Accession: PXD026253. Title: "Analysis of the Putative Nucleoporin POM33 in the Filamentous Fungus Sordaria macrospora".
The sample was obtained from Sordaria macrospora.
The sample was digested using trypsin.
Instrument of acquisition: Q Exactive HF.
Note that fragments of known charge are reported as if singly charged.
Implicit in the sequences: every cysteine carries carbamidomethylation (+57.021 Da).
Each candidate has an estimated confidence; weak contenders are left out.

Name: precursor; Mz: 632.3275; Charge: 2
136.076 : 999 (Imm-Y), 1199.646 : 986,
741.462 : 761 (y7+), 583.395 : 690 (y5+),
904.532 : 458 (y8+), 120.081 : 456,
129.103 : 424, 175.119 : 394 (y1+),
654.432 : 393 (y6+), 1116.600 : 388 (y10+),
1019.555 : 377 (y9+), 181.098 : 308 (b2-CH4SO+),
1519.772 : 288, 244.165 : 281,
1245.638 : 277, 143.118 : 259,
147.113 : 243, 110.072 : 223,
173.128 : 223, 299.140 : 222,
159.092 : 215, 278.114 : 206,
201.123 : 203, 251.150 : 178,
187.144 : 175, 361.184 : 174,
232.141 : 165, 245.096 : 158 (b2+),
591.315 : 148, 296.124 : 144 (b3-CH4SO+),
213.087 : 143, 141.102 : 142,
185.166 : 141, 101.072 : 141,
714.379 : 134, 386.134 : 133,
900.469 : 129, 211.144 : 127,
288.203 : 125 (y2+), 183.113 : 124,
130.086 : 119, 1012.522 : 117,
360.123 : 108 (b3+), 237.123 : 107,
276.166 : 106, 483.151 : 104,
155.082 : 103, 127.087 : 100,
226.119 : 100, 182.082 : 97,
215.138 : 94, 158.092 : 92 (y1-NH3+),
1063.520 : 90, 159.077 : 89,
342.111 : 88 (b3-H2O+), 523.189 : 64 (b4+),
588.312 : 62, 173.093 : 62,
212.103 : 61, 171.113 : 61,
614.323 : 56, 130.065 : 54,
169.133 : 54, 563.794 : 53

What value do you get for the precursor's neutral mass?
Take the m/z, subtract 1.00728, multiply what remains by 2, and you get 1262.640 Da.

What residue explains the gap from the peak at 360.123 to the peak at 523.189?
With a residue mass of 163.063, tyrosine (Y) matches the gap of 163.066.

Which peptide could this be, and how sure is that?
M[Oxidation]PDYSAPVVLR
Certainty: fairly high
Other possibilities: none close

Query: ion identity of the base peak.
m/z 136.076 is due to Imm-Y, that is, the immonium ion of tyrosine.

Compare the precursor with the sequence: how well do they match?
The deviation from the calculated m/z of 632.3237 is +6.0 ppm.